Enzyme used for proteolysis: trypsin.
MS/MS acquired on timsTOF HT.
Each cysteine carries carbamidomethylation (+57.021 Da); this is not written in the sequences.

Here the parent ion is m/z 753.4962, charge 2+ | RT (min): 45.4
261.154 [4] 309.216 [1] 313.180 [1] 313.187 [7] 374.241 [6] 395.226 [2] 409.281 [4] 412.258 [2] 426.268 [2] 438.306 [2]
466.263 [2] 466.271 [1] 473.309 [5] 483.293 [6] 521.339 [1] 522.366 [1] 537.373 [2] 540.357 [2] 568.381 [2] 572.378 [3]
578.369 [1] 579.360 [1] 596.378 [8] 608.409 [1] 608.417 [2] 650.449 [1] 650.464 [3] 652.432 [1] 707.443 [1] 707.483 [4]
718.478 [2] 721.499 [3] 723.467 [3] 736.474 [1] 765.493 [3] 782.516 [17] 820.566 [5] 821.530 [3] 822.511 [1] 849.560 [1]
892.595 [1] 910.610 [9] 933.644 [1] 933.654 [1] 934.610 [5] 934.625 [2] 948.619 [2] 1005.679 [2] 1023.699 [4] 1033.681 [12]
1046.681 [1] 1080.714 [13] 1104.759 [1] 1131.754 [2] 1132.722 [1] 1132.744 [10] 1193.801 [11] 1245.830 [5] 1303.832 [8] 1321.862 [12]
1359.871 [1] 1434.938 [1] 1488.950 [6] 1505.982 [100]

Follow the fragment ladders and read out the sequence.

The neutral mass of the precursor (m/z 753.4962, 2+) is 1504.978 Da.

y series, C-terminal end first, starting from the mass of water plus a proton (19.018):
y2 261.154: +242.136 = a gap that may be E + L/I, or K + N (this step gives no order)
y3 374.241: +113.087 = L/I
y4 473.309: +99.068 = V
y5 572.378: +99.069 = V
y7 782.516: +210.138 = a gap that may be L/I + P (this step gives no order)
y8 910.610: +128.094 = K
y9 1023.699: +113.089 = L/I
y10 1080.714: +57.015 = G
y11 1193.801: +113.087 = L/I
y12 1321.862: +128.061 = Q
y13 1434.938: +113.076 = L/I
What remains between the final y ion and the whole peptide (MH+)? 71.05 = A

Beginning at a proton (1.007), read the b ions from the N-terminus:
b ion 313.187: +312.180 = an unassigned stretch
b ion 426.268: +113.081 = L/I
b ion 483.293: +57.025 = G
b ion 596.378: +113.085 = L/I
b ion 821.530: +225.152 = a gap that may be K + P (this step gives no order)
b ion 934.610: +113.080 = L/I
b ion 1033.681: +99.071 = V
b ion 1132.744: +99.063 = V
b ion 1245.830: +113.086 = L/I
b ion 1359.871: +114.041 = N
Step from the final b ion to the whole peptide (MH+ - H2O): 128.10 = K

b 821.530 plus y 782.516 differs from the neutral mass plus two protons by 97.05 = P

Match = ALQLGLKPIVVINK, mass (calc.) = 1504.970 Da. Note that the steps do not separate L from I.

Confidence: 0.99
Fragment annotation: {"y2": 261.154, "b3": 313.187, "y3": 374.241, "internal PIVV": 409.281, "internal LQLG": 412.258, "b4": 426.268, "internal KPIV": 438.306, "b5-NH3": 466.263, "y4": 473.309, "b5": 483.293, "internal PIVVI": 522.366, "a6": 568.381, "y5": 572.378, "b6-H2O": 578.369, "b6": 596.378, "b7-NH3": 707.443, "y7-NH3": 765.493, "y7": 782.516, "b8": 821.530, "y8": 910.610, "b9": 934.610, "a10": 1005.679, "y9": 1023.699, "b10": 1033.681, "y10": 1080.714, "a11": 1104.759, "b11": 1132.744, "y11": 1193.801, "b12": 1245.830, "y12": 1321.862, "b13": 1359.871, "y13": 1434.938, "parent": 1505.982}